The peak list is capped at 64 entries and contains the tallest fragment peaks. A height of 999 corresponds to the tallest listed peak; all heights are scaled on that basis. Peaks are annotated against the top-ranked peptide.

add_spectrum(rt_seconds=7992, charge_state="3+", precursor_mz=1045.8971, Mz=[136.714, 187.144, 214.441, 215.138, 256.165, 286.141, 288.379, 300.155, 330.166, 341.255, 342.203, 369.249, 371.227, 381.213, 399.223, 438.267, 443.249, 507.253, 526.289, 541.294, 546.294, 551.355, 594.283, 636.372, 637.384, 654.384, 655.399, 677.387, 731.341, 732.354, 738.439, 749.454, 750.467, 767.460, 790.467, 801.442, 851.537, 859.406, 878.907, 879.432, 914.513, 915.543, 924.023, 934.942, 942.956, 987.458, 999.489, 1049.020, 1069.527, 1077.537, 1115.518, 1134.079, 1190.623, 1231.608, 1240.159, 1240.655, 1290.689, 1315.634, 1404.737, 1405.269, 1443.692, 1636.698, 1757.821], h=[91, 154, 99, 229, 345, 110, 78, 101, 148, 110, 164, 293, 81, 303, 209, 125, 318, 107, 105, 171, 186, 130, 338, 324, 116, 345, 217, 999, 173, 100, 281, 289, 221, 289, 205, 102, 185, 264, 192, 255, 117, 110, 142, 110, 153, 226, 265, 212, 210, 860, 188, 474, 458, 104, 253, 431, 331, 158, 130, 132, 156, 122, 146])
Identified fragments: 507.25 = y_5 | 594.28 = y_6 +S | 731.34 = y_7 +H | 859.41 = y_9 +GA | 987.46 = y_10 +Q | 1115.52 = y_11 +Q | 1315.63 = y_13 +SL | 1443.69 = y_14 +Q | 878.91 = y_17++ +GQQ | 942.96 = y_18++ +Q | 999.49 = y_19++ +L | 1049.02 = y_20++ +V | 1077.54 = y_21++ +G | 1134.08 = y_22++ +L | 1190.62 = y_23++ +L | 1240.16 = y_24++ +V | 1290.69 = y_25++ +T | 1404.74 = y_27++ +DL | 215.14 = b_2 +LT | 443.25 = b_4 +LD | 738.44 = b_7-H2O | 851.54 = b_8-H2O | 187.14 = a_2 | 330.17 = int(TLD) | 342.20 = int(LDL) | 1240.66 = y_24++ iso1
Proposed sequence: LTLDLTVLLGVLQGQQQSLQQGAHSTGSSR
Posterior probability: 0.99
Modified residues: none | Monoisotopic mass: 3134.6684 Da | Error: +0.3 ppm | Backbone bonds with an ion: 20 of 29 | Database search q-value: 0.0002 | Protein's organism: Homo sapiens | Measured neutral mass: 3134.669 Da | Stretches of unproven order: L1-T2, G14-Q16, S18-L19, G22-A23, T26-R30

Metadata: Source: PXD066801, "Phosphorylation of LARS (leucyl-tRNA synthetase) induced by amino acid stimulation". This sample is of Homo sapiens origin. The sample: strain: HEK293T; material: cells; genotype: overexpression of FLAG-tagged LARS; extract: anti-FLAG affinity purification, in-gel digest of LARS band. Enzymatic digestion was performed using trypsin. Mass spectrometer: Orbitrap Eclipse.